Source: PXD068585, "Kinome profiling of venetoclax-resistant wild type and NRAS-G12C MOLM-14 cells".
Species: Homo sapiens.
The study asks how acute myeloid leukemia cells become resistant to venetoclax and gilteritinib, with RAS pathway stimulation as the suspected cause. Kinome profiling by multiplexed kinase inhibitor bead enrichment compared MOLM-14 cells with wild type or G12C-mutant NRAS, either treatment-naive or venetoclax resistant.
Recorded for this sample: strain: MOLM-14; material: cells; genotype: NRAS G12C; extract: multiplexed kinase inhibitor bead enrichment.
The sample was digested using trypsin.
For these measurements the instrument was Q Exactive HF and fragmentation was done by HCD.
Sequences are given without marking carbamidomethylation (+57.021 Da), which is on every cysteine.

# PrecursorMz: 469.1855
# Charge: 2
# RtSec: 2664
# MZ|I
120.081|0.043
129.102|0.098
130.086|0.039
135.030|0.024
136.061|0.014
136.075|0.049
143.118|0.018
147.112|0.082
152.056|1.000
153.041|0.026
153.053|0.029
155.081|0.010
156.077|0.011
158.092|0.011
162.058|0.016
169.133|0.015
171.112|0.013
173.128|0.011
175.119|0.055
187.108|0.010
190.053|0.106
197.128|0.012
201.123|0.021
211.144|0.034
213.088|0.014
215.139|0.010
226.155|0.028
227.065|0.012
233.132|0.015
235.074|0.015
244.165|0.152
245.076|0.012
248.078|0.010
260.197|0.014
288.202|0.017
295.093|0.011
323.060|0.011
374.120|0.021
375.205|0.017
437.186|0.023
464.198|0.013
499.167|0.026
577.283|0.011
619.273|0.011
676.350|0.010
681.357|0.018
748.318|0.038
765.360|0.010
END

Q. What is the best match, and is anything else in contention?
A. [Acetyl]-M[Oxidation]EDEMPK
Estimated confidence: very high

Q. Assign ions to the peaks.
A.
* 147.11 = y1
* 244.17 = y2
* 375.21 = y3
* 619.27 = y5
* 748.32 = y6
* 190.05 = b1
* 129.10 = y1-H2O
* 130.09 = y1-NH3
* 226.16 = y2-H2O
* 499.17 = b4-CH4SO
* 162.06 = a1
* 437.19 = precursor-CH4SO 2+
* 374.12 = internal EDE